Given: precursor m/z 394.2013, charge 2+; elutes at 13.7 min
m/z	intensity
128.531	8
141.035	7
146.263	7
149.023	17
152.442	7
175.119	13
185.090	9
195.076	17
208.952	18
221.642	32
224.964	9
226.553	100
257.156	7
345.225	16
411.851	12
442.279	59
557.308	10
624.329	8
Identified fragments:
y(1): 175.119
y(3): 345.225
y(4): 442.279
y(4)^2+: 221.642
y(5): 557.308
Best candidate: ETDPAVR, firm, 98%
Modified residues: none; Formula: C32H54N10O13; Precursor mass error: +1.1 ppm; Bond coverage: 4 of 6; Observed mass: 786.388 Da; Specificity: one end was not made by the enzyme

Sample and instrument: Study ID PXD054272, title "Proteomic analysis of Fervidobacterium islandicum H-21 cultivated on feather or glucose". Sample source (organism): Fervidobacterium islandicum. Sample details: strain: H-21; genome: CP126499. Digestion: trypsin. Analysis was carried out on Orbitrap Exploris 480.